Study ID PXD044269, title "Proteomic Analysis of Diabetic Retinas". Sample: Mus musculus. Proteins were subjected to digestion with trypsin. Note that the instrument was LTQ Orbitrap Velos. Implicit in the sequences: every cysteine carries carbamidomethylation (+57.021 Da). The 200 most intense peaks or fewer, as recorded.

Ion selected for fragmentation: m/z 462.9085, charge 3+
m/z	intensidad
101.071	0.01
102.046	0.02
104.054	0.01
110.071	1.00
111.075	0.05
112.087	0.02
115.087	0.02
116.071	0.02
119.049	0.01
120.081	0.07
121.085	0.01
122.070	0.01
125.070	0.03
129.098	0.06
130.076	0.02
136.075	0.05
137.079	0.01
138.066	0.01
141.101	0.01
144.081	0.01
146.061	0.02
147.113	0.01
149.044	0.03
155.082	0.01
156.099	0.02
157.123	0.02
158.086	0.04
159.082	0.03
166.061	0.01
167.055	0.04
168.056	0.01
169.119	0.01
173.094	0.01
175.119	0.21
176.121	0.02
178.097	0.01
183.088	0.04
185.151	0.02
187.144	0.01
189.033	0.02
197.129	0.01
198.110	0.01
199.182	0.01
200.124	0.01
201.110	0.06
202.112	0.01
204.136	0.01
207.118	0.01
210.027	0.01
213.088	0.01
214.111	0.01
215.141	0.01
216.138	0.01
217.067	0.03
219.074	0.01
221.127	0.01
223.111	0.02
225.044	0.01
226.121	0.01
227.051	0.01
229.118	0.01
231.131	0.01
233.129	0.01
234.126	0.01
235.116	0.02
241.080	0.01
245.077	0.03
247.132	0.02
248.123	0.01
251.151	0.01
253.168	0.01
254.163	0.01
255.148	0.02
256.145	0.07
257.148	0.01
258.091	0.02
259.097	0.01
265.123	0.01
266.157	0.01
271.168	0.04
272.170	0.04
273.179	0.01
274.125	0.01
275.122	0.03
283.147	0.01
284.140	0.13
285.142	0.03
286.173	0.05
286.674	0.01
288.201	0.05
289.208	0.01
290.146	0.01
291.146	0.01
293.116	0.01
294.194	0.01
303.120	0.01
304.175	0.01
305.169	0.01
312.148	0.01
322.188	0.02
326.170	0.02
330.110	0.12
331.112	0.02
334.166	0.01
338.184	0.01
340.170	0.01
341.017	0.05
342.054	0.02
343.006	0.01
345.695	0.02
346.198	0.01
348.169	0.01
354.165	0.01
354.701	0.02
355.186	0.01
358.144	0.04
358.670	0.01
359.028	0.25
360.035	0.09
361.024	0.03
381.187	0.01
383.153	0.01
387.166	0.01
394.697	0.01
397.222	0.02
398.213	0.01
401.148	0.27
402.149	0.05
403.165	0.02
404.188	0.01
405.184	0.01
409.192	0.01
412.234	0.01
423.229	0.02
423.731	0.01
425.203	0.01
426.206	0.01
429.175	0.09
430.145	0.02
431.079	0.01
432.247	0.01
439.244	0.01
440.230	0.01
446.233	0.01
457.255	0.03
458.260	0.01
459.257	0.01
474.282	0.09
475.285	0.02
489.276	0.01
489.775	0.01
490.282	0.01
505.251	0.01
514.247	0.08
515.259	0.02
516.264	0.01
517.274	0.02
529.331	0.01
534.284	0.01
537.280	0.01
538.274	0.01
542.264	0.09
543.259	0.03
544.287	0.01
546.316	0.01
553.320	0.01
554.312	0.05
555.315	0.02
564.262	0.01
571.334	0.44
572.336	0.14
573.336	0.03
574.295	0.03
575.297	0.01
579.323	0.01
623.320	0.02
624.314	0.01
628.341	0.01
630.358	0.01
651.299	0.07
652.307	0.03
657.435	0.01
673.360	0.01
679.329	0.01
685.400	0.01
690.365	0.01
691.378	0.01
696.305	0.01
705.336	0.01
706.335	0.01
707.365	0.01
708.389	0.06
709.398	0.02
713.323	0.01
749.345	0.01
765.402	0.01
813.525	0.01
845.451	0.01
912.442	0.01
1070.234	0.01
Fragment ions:
mz,ion
175.119,y1 +R
288.201,y2 +I
474.282,y3 +W
571.334,y4 +P
286.173,y4^2+
708.389,y5 +H
354.701,y5^2+
845.451,y6 +H
423.229,y6^2+
358.144,b3 +M(+15.99)D(-18.01)I
429.175,b4 +A
542.264,b5 +I
679.329,b6 +H
340.170,b6^2+
457.255,y3-NH3
553.320,y4-H2O
554.312,y4-NH3
691.378,y5-NH3
227.051,b2-H2O
217.067,a2
247.132,internal HH-CO
251.151,internal IH
256.145,internal PW-CO
275.122,internal HH
284.140,internal PW
322.188,internal AIH
397.222,internal PWI
534.284,internal HPWI
104.054,Imm-M
110.071,Imm-H
112.087,Imm-R-NH3
111.075,Imm-H M+1
176.121,y1 M+1
257.148,internal PW-CO M+1
285.142,internal PW M+1
286.674,y4^2+ M+1
289.208,y2 M+1
423.731,y6^2+ M+1
458.260,y3-NH3 M+1
475.285,y3 M+1
555.315,y4-NH3 M+1
572.336,y4 M+1
573.336,y4 M+2
709.398,y5 M+1
Proposed sequence: M(+15.99)D(-18.01)IAIHHPWIR (confidence 0.90)
Mods: oxidation on M1 and dehydration on D2 | Chemical formula: C64H95N19O14S | Share of listed intensity explained: 51% | Bonds covered: 8 of 10 | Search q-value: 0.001 | Organism: Mus musculus | Neutral mass: 1385.704 Da | Stretches of unproven order: M1-I3